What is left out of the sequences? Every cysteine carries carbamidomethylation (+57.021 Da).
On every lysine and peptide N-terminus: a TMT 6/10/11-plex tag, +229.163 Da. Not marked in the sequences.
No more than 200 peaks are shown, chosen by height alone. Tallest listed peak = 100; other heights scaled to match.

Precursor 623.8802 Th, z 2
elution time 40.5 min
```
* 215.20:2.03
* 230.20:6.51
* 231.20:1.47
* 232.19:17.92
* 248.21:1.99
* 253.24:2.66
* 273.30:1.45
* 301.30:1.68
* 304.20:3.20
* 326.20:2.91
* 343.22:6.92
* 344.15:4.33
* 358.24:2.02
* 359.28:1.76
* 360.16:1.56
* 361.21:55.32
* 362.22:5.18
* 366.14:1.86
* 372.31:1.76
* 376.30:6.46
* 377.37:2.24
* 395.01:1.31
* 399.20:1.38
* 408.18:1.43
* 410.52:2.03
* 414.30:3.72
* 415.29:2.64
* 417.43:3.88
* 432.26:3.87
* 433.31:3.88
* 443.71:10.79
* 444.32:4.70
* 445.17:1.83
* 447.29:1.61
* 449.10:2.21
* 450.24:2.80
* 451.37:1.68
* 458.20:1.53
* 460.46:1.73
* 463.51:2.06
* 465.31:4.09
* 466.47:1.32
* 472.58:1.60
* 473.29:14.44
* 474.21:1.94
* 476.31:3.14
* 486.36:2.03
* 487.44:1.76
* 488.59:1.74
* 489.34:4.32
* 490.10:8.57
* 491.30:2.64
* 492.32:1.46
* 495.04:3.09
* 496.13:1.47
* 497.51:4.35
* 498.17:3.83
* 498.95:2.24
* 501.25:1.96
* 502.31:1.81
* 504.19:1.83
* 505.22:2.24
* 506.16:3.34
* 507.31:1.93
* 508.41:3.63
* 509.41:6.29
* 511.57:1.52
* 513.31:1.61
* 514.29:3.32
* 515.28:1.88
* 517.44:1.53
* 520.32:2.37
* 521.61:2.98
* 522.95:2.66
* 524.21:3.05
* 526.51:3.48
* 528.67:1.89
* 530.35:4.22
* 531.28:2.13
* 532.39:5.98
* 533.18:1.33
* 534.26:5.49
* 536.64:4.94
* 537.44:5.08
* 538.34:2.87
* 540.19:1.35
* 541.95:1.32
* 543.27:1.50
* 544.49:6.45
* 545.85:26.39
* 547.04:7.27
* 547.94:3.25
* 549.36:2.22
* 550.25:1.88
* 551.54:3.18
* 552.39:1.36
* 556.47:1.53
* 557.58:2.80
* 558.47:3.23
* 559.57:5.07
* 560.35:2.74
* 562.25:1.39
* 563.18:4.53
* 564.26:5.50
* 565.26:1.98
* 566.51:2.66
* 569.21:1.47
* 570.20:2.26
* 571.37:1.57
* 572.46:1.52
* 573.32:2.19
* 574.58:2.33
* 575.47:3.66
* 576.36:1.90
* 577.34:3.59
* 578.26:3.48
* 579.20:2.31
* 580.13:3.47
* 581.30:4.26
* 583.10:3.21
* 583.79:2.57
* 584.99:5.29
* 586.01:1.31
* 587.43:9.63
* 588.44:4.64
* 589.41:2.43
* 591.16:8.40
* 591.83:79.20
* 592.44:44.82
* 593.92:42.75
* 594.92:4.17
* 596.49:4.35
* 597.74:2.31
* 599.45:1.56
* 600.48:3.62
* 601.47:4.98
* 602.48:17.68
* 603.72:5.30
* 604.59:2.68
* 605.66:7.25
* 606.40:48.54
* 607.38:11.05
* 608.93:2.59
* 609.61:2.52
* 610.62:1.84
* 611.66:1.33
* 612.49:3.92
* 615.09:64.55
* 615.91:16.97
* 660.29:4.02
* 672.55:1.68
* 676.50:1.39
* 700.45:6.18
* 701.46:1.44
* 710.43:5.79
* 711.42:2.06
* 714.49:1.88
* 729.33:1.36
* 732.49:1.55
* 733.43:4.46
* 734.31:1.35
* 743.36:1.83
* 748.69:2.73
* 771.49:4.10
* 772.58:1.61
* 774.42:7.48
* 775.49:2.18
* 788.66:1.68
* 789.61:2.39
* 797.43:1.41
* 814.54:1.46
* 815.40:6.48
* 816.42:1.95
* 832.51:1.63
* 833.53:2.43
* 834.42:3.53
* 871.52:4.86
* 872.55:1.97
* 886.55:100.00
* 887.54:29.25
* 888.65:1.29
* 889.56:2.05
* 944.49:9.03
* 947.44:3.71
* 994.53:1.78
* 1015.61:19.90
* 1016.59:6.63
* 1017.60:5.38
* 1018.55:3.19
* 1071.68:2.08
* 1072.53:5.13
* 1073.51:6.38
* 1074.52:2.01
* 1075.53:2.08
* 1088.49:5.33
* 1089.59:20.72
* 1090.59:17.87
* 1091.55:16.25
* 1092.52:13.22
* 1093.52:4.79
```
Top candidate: KIADEGR
How sure: almost certain
Modifications: only the fixed ones | Chemical formula: C48[13C]8H97N13[15N]2O16 | Theoretical neutral mass: 1245.7447 Da | Precursor mass error: +0.9 ppm | Explained intensity: 29% | Protein: Receptor-type tyrosine-protein phosphatase C (PTPRC, P08575) | Location: 645-651 | Taxon: Homo sapiens | Neutral mass: 1245.746 Da | Stretches of unproven order: G6-R7
Fragment assignments:
232.19  y2
343.22  y3-H2O
361.21  y3
362.22  y3 isotope
443.71  b4++
476.31  y4
587.43  b1
588.44  b1 isotope
615.09  p-H2O++
660.29  y6
700.45  b2
701.46  b2 isotope
771.49  b3
772.58  b3 isotope
886.55  b4
887.54  b4 isotope
1015.61  b5
1016.59  b5 isotope

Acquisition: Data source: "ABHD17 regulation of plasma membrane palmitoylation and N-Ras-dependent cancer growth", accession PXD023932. The biological source of the sample is Homo sapiens. The sample: strain: OCI-AML3; material: cells. The enzyme used for digestion was trypsin. The experiment used CID for fragmentation. MS2 resolution: low (0.5 m/z tolerance).